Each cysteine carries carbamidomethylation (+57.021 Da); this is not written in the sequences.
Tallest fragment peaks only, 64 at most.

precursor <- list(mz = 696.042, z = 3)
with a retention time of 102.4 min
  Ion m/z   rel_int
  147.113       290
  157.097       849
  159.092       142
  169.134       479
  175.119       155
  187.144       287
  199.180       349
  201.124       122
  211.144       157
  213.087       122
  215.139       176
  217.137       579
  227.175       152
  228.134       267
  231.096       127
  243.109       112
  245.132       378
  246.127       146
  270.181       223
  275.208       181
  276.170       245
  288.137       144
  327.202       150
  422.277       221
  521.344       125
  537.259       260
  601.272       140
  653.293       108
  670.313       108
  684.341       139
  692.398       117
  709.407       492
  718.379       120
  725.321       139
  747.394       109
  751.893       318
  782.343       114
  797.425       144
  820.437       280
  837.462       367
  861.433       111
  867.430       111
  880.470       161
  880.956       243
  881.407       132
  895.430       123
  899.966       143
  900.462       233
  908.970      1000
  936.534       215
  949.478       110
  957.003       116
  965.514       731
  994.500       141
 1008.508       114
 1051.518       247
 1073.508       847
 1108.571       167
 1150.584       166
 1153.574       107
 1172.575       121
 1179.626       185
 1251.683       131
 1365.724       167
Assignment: (+43.01)-ILGSGIHNSEVVQGMVFKK
Assignment confidence: good, 85%
Mods: carbamylation on the N-terminus | Backbone bonds with an ion: 14 of 18 | Species: Nematostella vectensis
Annotation: 147.113 -> y1 | 157.097 -> b1 | 228.134 -> int(VQ) | 270.181 -> b2 | 275.208 -> y2 | 276.170 -> int(FK) | 288.137 -> int(GMV) | 327.202 -> b3 | 422.277 -> y3 | 521.344 -> y4 | 709.407 -> y6 | 751.893 -> y13^2 | 820.437 -> y7-NH3 | 837.462 -> y7 | 880.470 -> y16^2 | 899.966 -> y17-H2O^2 | 900.462 -> y17-NH3^2 | 908.970 -> y17^2 | 936.534 -> y8 | 957.003 -> y18-NH3^2 | 965.514 -> y18^2 | 1051.518 -> b10 | 1150.584 -> b11 | 1251.683 -> y11 | 1365.724 -> y12

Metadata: The material is from Nematostella vectensis. The study compares proteomes, especially toxin abundances, across life stages of the sea anemone Nematostella vectensis. Unfertilized eggs (4 replicates) were re-run separately from other stages to avoid carry-over of abundant adult toxins, and one adult female sample was re-run for comparability with the earlier dataset. The digest was prepared with trypsin. The instrument in this experiment was Q Exactive; ions were fragmented by HCD.